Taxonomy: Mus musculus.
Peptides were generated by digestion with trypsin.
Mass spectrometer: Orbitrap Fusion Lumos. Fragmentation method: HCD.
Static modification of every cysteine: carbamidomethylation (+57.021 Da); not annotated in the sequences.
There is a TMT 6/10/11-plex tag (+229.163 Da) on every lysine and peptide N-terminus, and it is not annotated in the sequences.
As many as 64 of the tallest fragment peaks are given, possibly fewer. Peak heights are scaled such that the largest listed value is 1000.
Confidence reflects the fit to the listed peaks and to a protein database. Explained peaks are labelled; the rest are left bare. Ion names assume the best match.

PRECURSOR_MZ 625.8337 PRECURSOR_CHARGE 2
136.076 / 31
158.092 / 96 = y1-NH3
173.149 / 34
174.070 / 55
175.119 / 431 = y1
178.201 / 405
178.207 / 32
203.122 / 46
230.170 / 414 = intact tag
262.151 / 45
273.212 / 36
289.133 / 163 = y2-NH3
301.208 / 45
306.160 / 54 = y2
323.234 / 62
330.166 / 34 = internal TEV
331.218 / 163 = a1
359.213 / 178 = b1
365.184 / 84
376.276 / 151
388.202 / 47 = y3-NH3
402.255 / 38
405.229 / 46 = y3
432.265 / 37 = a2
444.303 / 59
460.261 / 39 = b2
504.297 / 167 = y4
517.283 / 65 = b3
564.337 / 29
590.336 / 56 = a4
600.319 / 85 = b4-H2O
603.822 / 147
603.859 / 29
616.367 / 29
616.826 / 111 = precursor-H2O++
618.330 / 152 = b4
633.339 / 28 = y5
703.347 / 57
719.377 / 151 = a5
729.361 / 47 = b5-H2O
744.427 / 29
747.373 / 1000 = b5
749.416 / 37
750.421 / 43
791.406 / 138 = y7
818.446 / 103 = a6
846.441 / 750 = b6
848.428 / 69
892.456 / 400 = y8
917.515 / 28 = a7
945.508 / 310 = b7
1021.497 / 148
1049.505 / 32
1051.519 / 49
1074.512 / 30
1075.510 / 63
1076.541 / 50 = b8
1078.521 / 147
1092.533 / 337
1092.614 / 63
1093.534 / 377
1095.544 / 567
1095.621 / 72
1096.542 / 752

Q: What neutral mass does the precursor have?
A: Taking the proton mass 1.00728 off the m/z and then multiplying by 2 gives 1249.653 Da.

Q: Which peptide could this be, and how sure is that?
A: ETGTEVVMR
How sure: very high, 99%
Alternatives: n/a

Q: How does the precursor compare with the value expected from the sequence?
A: The calculated m/z is 625.8342, so the error is -0.9 ppm.

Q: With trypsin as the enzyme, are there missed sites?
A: It has none.